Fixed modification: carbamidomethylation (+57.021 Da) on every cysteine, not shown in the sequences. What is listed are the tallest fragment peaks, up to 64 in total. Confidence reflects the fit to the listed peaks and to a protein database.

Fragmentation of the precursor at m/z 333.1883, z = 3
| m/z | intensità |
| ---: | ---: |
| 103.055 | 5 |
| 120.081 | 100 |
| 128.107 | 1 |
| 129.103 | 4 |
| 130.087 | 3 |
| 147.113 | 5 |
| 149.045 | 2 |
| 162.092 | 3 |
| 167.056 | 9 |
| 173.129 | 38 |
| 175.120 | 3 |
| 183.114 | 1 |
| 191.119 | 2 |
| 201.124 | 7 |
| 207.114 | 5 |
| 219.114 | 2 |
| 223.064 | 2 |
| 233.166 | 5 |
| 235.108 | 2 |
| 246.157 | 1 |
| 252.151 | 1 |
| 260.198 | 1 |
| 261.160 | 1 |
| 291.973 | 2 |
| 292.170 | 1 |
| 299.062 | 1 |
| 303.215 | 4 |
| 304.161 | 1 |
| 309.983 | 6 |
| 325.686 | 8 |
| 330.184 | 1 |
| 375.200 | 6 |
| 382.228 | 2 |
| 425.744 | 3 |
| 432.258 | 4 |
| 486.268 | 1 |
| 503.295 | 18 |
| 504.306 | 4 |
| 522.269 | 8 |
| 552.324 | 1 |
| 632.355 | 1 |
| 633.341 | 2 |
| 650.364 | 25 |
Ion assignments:
120.081 F immonium
173.129 internal-SL-28
650.364 y5
503.295 y4
325.686 y5^2
201.124 internal-SL
233.166 internal-LF-28
207.114 a2
147.113 y1
432.258 y3
129.103 y1-18
303.215 y2
130.087 y1-17
425.744 y7^2
191.119 internal-FA-28
382.228 y6^2
633.341 y5-17
235.108 b2
219.114 internal-FA
261.160 internal-LF
252.151 y4^2
632.355 y5-18
183.114 internal-SL-18
486.268 y4-17
330.184 b3-18
Top hit: FSLFAERK (confidence 0.99)
Calculated monoisotopic mass: 996.5393 Da
Explained intensity: 81%
Protein match: Integrin alpha-6 (ITGA6, P23229)
Location: 954-961
Protein's organism: Homo sapiens
Precursor neutral mass: 996.543 Da
Order taken from the database: none

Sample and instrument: The sample comes from Homo sapiens. Conditions of this sample: material: colorectal tissue, microdissected cells (FFPE); clinical group: cancer. For digestion, trypsin was used. For these spectra the fragmentation method was HCD.